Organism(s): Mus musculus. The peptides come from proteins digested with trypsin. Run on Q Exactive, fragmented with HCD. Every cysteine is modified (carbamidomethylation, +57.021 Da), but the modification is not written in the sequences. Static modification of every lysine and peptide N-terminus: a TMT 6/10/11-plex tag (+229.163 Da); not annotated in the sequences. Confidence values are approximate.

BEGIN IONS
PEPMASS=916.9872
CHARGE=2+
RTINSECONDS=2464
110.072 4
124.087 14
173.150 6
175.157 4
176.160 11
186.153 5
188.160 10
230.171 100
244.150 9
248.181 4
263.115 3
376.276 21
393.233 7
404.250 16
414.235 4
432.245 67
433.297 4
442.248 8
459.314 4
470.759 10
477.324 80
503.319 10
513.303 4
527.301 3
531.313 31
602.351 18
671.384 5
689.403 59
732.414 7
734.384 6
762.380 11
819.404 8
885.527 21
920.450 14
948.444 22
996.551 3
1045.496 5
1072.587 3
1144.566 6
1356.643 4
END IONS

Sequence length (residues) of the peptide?
12 amino acid residues.

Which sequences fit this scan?
- W(ox)VACGEPVPDTK - 0.90

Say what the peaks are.
- tag ion, 230.171
- y1+, 376.276
- a1+, 404.250
- b1+, 432.245
- y2-H2O+, 459.314
- y2+, 477.324
- a2+, 503.319
- b2-H2O+, 513.303
- b2+, 531.313
- b3+, 602.351
- y4+, 689.403
- a4+, 734.384
- b4+, 762.380
- b5+, 819.404
- y6+, 885.527
- a6+, 920.450
- b6+, 948.444
- y7-H2O+, 996.551
- b7+, 1045.496
- b8+, 1144.566
- b10+, 1356.643

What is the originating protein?
Titin (Ttn, A2ASS6), residues 15423 to 15434.